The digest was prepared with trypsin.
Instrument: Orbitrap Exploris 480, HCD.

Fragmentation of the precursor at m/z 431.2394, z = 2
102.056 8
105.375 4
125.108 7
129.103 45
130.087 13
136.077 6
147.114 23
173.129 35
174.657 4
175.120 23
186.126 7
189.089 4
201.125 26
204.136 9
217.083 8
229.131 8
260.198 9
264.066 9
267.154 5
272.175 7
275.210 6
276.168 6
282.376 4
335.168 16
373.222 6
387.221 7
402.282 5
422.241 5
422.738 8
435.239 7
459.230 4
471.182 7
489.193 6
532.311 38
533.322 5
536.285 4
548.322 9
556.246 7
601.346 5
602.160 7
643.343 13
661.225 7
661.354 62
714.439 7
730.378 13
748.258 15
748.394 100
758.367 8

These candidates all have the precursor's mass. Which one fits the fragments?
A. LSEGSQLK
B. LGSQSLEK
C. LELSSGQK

A fits best.

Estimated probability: 0.98
Assignments: {"imm(E)": 102.06, "y(1)-H2O": 129.10, "y(1)-NH3": 130.09, "y(1)": 147.11, "a(2)": 173.13, "SE-CO internal": 189.09, "b(2)": 201.13, "SE internal": 217.08, "y(2)": 260.20, "y(5)": 532.31, "y(6)-H2O": 643.34, "y(6)": 661.35, "y(7)-H2O": 730.38, "y(7)": 748.39}